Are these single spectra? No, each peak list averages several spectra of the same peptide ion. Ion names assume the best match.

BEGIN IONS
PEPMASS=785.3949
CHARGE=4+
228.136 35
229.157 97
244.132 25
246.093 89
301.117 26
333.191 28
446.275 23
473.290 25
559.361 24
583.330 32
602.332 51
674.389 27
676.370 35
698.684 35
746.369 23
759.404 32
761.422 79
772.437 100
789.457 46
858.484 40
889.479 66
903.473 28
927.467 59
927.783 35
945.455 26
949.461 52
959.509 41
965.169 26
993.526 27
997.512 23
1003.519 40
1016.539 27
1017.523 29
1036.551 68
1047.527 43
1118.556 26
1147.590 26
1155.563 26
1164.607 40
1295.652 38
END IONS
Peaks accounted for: [(473.290, "y4"), (602.332, "y5"), (772.437, "y7"), (903.473, "y8"), (1017.523, "y9"), (949.461, "y17++"), (1047.527, "y19++"), (927.467, "y25+++"), (965.169, "y26+++"), (246.093, "b2"), (1118.556, "b20++"), (959.509, "b17-H2O++"), (301.117, "int. GEN")]
Peptide candidates:
1. MNLTELKNTPVSELITLGENMGLENLAR, carrying a potassium ion in place of a proton (+37.956 Da) at an undetermined site (fairly high)
Source protein: Transcription termination factor Rho (rho, P0AG30)
Protein's organism: Escherichia coli

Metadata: This one is from Escherichia coli. Precursor fragmentation: HCD.